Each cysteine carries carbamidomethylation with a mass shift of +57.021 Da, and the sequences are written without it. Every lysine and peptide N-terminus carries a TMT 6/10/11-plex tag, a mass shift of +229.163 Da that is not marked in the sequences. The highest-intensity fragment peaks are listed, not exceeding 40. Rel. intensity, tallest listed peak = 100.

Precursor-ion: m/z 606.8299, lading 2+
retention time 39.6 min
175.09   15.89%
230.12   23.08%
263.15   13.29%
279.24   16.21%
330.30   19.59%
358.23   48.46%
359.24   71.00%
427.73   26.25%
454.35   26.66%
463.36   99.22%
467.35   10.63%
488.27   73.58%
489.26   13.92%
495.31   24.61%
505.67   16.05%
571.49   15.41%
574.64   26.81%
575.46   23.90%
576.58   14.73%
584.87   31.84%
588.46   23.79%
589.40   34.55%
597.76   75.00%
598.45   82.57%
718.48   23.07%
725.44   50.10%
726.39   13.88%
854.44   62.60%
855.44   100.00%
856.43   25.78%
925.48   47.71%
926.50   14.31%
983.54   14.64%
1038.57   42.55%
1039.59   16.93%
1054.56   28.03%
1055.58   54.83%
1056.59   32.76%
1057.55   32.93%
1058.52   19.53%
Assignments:
* 855.44 = y(7)
* 463.36 = b(6)++
* 597.76 = parent-H2O++
* 488.27 = y(4)
* 359.24 = y(3)
* 854.44 = b(5)
* 725.44 = b(4)
* 358.23 = b(1)
* 925.48 = b(6)
* 1038.57 = b(7)
* 427.73 = b(5)++
* 856.43 = y(7) 13C
* 495.31 = b(2)
* 718.48 = y(6)
* 330.30 = a(1)
* 1039.59 = b(7) 13C
* 175.09 = y(1)
* 926.50 = b(6) 13C
* 489.26 = y(4) 13C
* 726.39 = b(4) 13C
* 467.35 = a(2)
Peptide: QHTEEAIR (prob. 99%)
Formula: C48[13C]4H86N15[15N]O17
Calculated monoisotopic mass: 1211.6461 Da
Precursor error: -0.7 ppm
Organism: Homo sapiens

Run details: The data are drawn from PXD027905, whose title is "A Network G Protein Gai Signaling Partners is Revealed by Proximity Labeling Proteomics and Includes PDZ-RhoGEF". The sample was taken from Homo sapiens. Reduction with DTT, chloroacetamide alkylation, trypsin digestion, C18 desalting, TMT10plex labeling, pooled, high-pH reversed-phase fractionation into 8 fractions; nano-LC C18 50 cm, Orbitrap Fusion, multinotch SPS-MS3 quantitation. The peptides come from proteins digested with trypsin. The instrument in this experiment was Orbitrap Fusion; ions were fragmented by CID. Fragments were measured at unit resolution, so match them within 0.5 m/z.